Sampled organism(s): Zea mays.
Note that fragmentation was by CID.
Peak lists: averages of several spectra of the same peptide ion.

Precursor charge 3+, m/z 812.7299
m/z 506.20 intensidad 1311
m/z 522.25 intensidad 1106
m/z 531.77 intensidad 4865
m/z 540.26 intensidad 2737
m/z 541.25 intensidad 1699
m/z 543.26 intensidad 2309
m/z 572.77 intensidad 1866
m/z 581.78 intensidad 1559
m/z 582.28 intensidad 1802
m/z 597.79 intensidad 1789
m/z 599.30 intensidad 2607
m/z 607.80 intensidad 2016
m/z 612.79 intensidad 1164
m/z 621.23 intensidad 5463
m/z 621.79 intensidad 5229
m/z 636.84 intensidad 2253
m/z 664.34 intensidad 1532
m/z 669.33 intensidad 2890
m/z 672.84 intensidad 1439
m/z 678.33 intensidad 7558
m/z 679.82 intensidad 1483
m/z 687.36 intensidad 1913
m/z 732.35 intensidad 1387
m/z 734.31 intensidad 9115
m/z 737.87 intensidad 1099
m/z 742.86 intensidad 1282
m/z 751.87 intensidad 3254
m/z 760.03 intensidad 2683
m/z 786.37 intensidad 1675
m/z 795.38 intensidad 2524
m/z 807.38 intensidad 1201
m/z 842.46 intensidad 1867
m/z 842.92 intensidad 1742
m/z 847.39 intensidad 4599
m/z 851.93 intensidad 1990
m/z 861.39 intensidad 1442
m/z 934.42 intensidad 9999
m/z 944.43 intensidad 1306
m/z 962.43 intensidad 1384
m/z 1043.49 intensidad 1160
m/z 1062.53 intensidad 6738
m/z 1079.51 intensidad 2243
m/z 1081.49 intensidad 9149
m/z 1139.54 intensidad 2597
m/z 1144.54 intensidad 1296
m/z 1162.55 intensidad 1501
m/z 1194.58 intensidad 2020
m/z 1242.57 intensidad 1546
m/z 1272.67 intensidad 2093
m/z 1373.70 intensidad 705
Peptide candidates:
- GTPMRPGPVDAYLFSLIDEDDK (90%)
Formula: C108H166N26O36S; Calculated mass: 2435.1679 Da; Stretches of unproven order: G1-T2, P3-R5, P6-A11, E19-K22
Peak annotations: {"y4": 506.20, "b11++": 540.26, "y9++": 541.25, "b5": 543.26, "y10++": 597.79, "b12-H2O++": 612.79, "y5": 621.23, "b12++": 621.79, "b13-H2O++": 669.33, "b13++": 678.33, "y6": 734.31, "b14-H2O++": 742.86, "b14++": 751.87, "y20+++": 760.03, "b15-H2O++": 786.37, "b15++": 795.38, "b16-H2O++": 842.92, "y7": 847.39, "b16++": 851.93, "y8": 934.42, "b11": 1079.51, "y9": 1081.49, "y20++": 1139.54, "y10": 1194.58, "b12": 1242.57}